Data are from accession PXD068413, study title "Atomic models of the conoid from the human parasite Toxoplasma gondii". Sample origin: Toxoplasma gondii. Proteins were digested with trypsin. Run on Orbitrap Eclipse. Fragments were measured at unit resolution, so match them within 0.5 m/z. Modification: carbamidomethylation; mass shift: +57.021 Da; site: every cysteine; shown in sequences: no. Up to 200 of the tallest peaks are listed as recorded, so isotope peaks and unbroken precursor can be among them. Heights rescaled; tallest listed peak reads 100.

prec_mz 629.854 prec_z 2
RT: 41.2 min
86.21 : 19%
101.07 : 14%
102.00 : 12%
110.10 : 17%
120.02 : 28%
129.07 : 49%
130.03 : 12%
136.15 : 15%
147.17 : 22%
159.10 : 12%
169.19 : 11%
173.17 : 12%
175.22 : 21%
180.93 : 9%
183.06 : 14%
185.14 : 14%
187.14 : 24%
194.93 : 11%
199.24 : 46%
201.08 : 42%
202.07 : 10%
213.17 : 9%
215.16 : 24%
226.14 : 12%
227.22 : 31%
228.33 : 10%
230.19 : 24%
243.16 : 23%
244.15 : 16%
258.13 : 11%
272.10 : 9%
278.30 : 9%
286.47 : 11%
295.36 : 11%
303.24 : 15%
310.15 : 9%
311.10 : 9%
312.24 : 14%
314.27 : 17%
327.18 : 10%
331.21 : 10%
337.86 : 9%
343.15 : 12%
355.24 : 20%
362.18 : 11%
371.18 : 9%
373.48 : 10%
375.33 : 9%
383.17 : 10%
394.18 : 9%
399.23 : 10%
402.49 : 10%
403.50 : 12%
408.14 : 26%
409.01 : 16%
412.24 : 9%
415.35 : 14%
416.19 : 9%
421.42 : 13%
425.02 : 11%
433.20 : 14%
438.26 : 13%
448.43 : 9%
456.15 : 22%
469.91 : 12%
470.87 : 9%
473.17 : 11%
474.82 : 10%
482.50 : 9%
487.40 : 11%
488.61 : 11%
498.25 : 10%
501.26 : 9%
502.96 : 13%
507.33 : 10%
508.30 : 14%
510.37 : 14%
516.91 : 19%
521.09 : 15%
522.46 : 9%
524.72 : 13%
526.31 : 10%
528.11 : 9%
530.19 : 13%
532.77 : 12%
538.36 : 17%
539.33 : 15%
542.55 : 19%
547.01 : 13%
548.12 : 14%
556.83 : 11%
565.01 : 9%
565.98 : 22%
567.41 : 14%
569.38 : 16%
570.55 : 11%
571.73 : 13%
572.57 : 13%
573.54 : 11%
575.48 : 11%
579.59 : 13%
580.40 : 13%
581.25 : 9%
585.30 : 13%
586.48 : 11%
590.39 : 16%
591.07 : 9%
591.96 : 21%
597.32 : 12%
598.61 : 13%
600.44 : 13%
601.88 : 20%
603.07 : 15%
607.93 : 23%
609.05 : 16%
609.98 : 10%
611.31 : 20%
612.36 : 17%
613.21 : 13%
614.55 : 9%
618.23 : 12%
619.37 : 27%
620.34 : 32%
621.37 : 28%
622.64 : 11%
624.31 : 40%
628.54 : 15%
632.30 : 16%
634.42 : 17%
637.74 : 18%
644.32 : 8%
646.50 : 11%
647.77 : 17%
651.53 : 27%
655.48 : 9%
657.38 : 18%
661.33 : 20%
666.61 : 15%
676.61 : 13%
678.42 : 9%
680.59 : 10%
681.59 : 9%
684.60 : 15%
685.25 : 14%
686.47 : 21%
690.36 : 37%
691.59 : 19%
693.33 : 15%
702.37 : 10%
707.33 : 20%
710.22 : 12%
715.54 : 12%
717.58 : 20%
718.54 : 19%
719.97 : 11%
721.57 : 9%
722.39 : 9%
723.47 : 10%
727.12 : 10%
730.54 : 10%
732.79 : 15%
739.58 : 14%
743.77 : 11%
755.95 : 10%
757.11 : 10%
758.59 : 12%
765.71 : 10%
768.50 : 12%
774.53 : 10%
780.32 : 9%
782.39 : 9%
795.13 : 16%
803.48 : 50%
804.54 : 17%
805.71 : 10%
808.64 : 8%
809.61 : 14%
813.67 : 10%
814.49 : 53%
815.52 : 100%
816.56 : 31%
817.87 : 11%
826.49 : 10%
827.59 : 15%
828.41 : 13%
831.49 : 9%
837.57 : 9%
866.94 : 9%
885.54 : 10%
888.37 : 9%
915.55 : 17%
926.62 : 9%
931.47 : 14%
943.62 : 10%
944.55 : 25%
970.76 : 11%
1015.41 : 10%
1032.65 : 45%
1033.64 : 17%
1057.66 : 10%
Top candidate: LITQLAADASQK
How sure: 99%
Elemental formula: C54H95N15O19
Backbone bonds with an ion: 8 of 11
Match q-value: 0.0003
Protein: VTC domain-containing protein (TGME49_299080, S8GSS4)
Location: 64-75
Protein's organism: Toxoplasma gondii
Observed mass: 1257.693 Da
Marked peaks: y8 803.48, y1-18 129.07, a2 199.24, y10 1032.65, y7 690.36, b2 227.22, y6 619.37, y1 147.17, y10 isotope 1033.64, y8 isotope 804.54, b5 569.38, y4 433.20, y9 931.47, y3 362.18, b8 826.49